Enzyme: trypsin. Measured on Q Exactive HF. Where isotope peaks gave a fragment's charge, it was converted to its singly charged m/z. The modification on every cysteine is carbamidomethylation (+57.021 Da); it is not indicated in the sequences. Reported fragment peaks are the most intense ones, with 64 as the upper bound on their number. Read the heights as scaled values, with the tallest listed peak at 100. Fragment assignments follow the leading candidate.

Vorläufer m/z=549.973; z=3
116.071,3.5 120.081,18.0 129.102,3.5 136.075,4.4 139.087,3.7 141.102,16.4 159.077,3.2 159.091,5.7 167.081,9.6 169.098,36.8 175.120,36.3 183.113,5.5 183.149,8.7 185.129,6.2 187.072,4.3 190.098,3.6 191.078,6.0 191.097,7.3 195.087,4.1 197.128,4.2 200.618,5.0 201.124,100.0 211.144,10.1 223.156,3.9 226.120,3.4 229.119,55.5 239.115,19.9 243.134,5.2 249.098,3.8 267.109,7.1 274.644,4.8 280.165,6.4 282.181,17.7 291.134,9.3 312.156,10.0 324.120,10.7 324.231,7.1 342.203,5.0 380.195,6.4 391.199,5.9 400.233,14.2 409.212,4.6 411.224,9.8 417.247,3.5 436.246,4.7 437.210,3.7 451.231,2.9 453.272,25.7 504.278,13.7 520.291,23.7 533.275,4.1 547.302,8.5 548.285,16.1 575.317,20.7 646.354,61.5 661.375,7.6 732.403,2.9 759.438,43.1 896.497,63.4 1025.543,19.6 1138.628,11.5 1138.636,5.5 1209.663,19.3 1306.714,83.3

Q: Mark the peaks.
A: y1 +R (175.120), y3 +LE (417.247), y4 +S (504.278), y5 +A (575.317), y6 +A (646.354), y7 +L (759.438), y8 +H (896.497), y9 +E (1025.543), y10 +L (1138.628), y11 +A (1209.663), y12 +P (1306.714), y12^3 (436.246), b2 +DL (229.119), b3 +I (342.203), a2 (201.124), int. PA-CO (141.102), int. AS (159.077), int. PA (169.098), int. IP-CO (183.149), int. AL (185.129), int. IP (211.144), int. EH-CO (239.115), int. LE (243.134), int. EH-H2O (249.098), int. EH (267.109), int. IPA (282.181), int. LIP (324.231), int. LEH (380.195), int. PALE (411.224), int. ALEH (451.231), int. PALEH (548.285)

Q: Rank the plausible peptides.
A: DLIPALEHLAASLER [high, 99%]